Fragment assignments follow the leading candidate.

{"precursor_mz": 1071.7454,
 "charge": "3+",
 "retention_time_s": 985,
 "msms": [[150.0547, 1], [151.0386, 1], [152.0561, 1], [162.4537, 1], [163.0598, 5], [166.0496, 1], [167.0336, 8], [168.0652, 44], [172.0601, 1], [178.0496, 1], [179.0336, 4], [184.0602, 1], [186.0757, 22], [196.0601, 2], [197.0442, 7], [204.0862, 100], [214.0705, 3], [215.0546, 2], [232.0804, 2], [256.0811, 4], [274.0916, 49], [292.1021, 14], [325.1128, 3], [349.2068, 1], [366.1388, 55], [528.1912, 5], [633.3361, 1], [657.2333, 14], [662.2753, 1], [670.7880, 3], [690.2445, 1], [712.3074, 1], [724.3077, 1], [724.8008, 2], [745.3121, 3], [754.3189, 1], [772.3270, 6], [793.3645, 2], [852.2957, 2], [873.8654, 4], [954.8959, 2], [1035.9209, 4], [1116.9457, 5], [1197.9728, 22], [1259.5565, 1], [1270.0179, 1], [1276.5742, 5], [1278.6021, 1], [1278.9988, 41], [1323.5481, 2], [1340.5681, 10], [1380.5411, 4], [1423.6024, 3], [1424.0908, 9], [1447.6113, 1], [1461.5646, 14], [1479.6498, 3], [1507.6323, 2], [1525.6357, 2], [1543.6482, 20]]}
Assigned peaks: {"349.2068": "y3 +TTK", "633.3361": "y5 +HF", "793.3645": "y6 +C(cam)", "690.2445": "b7-H2O", "168.0652": "ox HexNAc-2H2O", "186.0757": "ox HexNAc-H2O", "204.0862": "ox HexNAc", "274.0916": "ox NeuAc-H2O", "292.1021": "ox NeuAc", "366.1388": "ox HexHexNAc", "528.1912": "ox Hex2HexNAc", "657.2333": "ox HexHexNAcNeuAc", "670.7880": "Y0 2+", "772.3270": "Y1 2+", "873.8654": "Y2 2+", "954.8959": "Y3 2+", "1035.9209": "Y4 2+", "1116.9457": "Y5 2+", "1340.5681": "Y0", "1543.6482": "Y1"}
Sequences that fit:
1. N(HexNAc3Hex6NeuAc1)GSAAM(ox)C(cam)HFTTK	high, 90%
Chemical formula: C125H201N21O72S2 | Monoisotopic mass: 3212.2154 Da | Share of listed intensity explained: 68% | Bond coverage: 3 of 11

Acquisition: Enzyme: trypsin. Spectra were acquired by HCD fragmentation.